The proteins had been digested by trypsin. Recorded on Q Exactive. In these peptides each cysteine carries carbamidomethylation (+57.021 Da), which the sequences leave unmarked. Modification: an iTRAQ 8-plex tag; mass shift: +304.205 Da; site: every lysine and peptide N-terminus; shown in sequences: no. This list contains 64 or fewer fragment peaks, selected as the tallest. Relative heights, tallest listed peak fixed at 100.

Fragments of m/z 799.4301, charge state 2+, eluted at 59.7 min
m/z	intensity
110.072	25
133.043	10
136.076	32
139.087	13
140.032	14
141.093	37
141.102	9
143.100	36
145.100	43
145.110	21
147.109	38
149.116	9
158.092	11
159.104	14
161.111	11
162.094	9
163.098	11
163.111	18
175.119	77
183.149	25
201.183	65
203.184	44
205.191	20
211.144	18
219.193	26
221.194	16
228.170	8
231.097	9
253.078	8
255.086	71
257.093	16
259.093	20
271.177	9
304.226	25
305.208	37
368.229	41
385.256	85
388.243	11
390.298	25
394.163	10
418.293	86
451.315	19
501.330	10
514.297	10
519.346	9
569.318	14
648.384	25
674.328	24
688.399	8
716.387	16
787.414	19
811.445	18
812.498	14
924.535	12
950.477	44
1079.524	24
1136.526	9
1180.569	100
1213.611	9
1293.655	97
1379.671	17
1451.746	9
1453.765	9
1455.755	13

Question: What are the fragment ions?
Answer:
175.119,y1
385.256,y3
514.297,y4
674.328,y5
787.414,y6
950.477,y7
1079.524,y8
1180.569,y9
418.293,b1
519.346,b2
648.384,b3
811.445,b4
924.535,b5
1213.611,b7
158.092,y1-NH3
271.177,y2-NH3
368.229,y3-NH3
501.330,b2-H2O
390.298,a1
183.149,PL-CO internal
211.144,PL internal
231.097,TE internal
394.163,TEY internal
133.043,immonium C(cam)
136.076,immonium Y

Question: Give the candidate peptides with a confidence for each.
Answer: ITEYLCEPLR 99%

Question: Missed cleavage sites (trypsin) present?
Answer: Zero missed sites.

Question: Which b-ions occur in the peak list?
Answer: b1, b2, b3, b4, b5 and b7.

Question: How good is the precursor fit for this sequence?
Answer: The calculated m/z equals 799.4317; accordingly, the error equals -2.0 ppm.

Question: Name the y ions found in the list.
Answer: y1, y3, y4, y5, y6, y7, y8 and y9.